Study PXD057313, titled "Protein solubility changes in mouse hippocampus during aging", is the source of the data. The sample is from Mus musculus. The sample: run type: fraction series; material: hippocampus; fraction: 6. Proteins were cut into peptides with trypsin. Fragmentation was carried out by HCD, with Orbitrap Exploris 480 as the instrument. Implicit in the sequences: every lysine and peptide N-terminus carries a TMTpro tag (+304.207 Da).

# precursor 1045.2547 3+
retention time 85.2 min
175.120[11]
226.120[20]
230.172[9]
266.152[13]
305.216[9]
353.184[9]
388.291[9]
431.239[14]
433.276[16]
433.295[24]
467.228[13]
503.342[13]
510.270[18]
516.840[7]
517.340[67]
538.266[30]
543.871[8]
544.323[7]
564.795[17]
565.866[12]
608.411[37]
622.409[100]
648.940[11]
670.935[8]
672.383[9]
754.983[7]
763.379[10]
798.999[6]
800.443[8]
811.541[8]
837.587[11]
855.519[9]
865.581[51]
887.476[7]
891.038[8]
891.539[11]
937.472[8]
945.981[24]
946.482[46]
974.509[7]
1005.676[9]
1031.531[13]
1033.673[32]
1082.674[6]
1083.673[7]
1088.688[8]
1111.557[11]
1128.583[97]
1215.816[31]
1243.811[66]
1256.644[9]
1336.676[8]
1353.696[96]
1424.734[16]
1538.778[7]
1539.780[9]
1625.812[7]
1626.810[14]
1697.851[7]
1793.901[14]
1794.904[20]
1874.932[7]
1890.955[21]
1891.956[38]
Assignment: QKPAPLPPASNAPQPGSSQQIQQR [0.99]
Error: +4.3 ppm | Bond coverage: 20 of 23 | Species: Mus musculus | Measured neutral mass: 3132.742 Da | Order not shown by the fragments: P3-A4, P8-A9
Annotated peaks:
175.120[11] y1+
226.120[20] internal-PQ
230.172[9] ?
266.152[13] internal-PAP
305.216[9] cleaved tag
353.184[9] internal-PPAS
388.291[9] ?
431.239[14] y3+
433.276[16] b1+
433.295[24] b2++
467.228[13] internal-PPASN
503.342[13] ?
510.270[18] ?
516.840[7] ?
517.340[67] b4++
538.266[30] internal-PPASNA
543.871[8] ?
544.323[7] y4+
564.795[17] y10++
565.866[12] b5++
608.411[37] ?
622.409[100] b6++
648.940[11] ?
670.935[8] b7++
672.383[9] y5+
754.983[7] b9++
763.379[10] ?
798.999[6] ?
800.443[8] y6+
811.541[8] ?
837.587[11] a2+
855.519[9] b11++
865.581[51] b2+
887.476[7] y7+
891.038[8] b12++
891.539[11] b12++ isotope
937.472[8] y18-NH3++
945.981[24] y18++
946.482[46] y18++ isotope
974.509[7] y8+
1005.676[9] a4+
1031.531[13] y9+
1033.673[32] b4+
1082.674[6] ?
1083.673[7] ?
1088.688[8] ?
1111.557[11] y10-NH3+
1128.583[97] y10+
1215.816[31] a6+
1243.811[66] b6+
1256.644[9] y11+
1336.676[8] y12-NH3+
1353.696[96] y12+
1424.734[16] y13+
1538.778[7] y14+
1539.780[9] y14+ isotope
1625.812[7] y15+
1626.810[14] ?
1697.851[7] ?
1793.901[14] y17+
1794.904[20] y17+ isotope
1874.932[7] ?
1890.955[21] y18+
1891.956[38] y18+ isotope